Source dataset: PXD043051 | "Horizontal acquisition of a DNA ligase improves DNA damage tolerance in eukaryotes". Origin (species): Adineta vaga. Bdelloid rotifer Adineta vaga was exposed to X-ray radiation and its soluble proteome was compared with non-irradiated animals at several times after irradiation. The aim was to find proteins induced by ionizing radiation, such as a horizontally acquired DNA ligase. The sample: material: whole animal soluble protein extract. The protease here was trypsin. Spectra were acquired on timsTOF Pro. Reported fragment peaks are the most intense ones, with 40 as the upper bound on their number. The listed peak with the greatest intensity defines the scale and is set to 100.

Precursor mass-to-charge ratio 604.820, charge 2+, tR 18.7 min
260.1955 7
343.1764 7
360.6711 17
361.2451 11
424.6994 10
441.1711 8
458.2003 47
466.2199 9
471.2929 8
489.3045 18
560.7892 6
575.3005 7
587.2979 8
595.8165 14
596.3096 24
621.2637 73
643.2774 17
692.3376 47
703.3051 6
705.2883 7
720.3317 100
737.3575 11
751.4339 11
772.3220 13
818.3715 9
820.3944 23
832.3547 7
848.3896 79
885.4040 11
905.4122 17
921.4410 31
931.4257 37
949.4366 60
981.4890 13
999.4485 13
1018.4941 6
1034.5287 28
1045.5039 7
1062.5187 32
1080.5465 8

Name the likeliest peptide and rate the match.
ARDDYVQTLK
ID confidence: 99%

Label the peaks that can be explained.
260.20 = y2 | 361.25 = y3 | 489.30 = y4 | 751.43 = y6 | 981.49 = y8 | 343.18 = b3 | 458.20 = b4 | 621.26 = b5 | 720.33 = b6 | 360.67 = b6++ | 848.39 = b7 | 424.70 = b7++ | 949.44 = b8 | 1062.52 = b9 | 471.29 = y4-H2O | 560.79 = y9-NH3++ | 441.17 = b4-NH3 | 703.31 = b6-NH3 | 931.43 = b8-H2O | 466.22 = b8-H2O++ | 1045.50 = b9-NH3 | 692.34 = a6 | 820.39 = a7 | 921.44 = a8 | 1034.53 = a9 | 595.82 = parent-H2O++ | 596.31 = parent-NH3++